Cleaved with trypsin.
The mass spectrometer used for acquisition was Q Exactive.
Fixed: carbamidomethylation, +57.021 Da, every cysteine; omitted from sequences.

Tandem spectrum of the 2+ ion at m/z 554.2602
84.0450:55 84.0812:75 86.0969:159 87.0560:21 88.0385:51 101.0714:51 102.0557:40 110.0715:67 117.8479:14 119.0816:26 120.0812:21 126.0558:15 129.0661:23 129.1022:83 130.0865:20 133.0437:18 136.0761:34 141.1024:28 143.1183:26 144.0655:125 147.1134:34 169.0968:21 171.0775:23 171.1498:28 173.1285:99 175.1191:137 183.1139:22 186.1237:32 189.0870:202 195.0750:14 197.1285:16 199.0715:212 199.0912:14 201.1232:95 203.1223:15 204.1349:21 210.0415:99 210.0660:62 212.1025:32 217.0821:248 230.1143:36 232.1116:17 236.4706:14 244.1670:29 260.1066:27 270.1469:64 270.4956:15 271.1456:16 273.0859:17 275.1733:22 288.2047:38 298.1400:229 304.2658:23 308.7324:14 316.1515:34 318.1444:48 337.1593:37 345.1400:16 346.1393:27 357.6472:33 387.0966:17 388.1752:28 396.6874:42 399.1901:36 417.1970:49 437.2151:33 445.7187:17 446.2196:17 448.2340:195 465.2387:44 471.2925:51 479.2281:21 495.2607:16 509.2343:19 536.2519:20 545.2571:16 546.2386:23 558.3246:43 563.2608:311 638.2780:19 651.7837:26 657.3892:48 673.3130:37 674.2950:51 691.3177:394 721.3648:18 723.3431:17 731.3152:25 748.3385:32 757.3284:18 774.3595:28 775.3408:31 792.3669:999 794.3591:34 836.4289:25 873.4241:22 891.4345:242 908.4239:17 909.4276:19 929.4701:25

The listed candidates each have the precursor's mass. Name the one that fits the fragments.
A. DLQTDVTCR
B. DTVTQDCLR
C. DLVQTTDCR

DTVTQDCLR, labeled B.

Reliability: 99%
Identified fragments:
  84.0450 imm(Q-NH3)
  86.0969 imm(L/I)
  88.0385 a1
  101.0714 imm(Q)
  133.0437 imm(C(cam))
  173.1285 internal TV-CO
  175.1191 y1
  183.1139 internal TV-H2O
  189.0870 a2
  199.0715 b2-H2O
  201.1232 internal TV
  212.1025 internal TQ-H2O
  217.0821 b2
  230.1143 internal TQ
  288.2047 y2
  298.1400 b3-H2O
  316.1515 b3
  337.1593 y5-H2O++
  345.1400 internal TQD
  388.1752 y6-NH3++
  396.6874 y6++
  399.1901 b4-H2O
  417.1970 b4
  437.2151 y7-H2O++
  446.2196 y7++
  448.2340 y3
  545.2571 b5
  546.2386 y4-NH3
  563.2608 y4
  673.3130 y5-H2O
  674.2950 y5-NH3
  691.3177 y5
  774.3595 y6-H2O
  775.3408 y6-NH3
  792.3669 y6
  873.4241 y7-H2O
  891.4345 y7